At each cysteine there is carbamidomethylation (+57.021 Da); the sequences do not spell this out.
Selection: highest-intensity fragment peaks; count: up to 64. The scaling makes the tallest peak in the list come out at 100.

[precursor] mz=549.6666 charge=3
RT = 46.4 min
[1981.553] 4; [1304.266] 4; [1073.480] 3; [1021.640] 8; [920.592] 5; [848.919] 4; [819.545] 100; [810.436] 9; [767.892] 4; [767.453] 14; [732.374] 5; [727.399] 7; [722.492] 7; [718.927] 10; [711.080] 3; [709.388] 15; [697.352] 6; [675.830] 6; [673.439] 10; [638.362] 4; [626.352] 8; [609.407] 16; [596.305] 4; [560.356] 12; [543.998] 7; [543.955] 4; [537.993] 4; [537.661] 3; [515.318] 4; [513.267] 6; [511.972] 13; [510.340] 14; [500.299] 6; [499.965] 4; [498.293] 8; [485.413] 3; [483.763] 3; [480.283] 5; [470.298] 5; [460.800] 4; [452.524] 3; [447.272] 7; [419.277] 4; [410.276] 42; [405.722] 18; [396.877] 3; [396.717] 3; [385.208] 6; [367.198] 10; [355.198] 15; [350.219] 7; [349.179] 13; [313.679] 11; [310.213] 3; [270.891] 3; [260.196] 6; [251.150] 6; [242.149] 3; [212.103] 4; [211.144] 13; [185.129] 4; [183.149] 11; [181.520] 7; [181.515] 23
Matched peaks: 183.149 (a2), 211.144 (b2), 242.149 (internal-IQ), 251.150 (internal-HI), 260.196 (y2), 310.213 (internal-PIV), 350.219 (internal-IVH), 367.198 (b4-H2O), 385.208 (b4), 410.276 (y7^2), 447.272 (internal-PIVH), 460.800 (y8^2), 470.298 (a5), 480.283 (b5-H2O), 498.293 (b5), 510.340 (y4), 511.972 (y14^3), 513.267 (internal-PSSIQ), 560.356 (internal-PIVHI), 609.407 (y5), 626.352 (b6), 673.439 (internal-PIVHII), 709.388 (b7-H2O), 718.927 (y13^2), 722.492 (y6), 727.399 (b7), 767.453 (y14^2), 810.436 (b8-H2O), 819.545 (y7), 920.592 (y8), 1021.640 (y9)
Proposed sequence: LPSSIQTTPIVHIIK
Probability: 0.99
Elemental formula: C76H131N19O21 | Calculated mass: 1645.9767 Da | Bonds covered: 11 of 14 | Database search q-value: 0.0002 | Source protein: UspA domain-containing protein (CHLRE_16g649650v5, A0A2K3CST4) | Taxon: Chlamydomonas reinhardtii

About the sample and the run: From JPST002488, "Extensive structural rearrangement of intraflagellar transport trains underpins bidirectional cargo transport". Taxonomy: Chlamydomonas reinhardtii. Sample details: strain: CC-4422 (dhc1b-3, mt+); genotype: dhc1b-3 temperature-sensitive dynein-2 heavy chain mutant; material: cilia; treatment: 34 °C for 10 hours, in situ DSSO cross-linking; medium: Tris-acetate-phosphate (TAP); extract: DSSO cross-linked peptides, size exclusion chromatography fraction; fraction: SEC C4. Digestion of the proteins employed trypsin. Instrument of acquisition: Orbitrap Eclipse.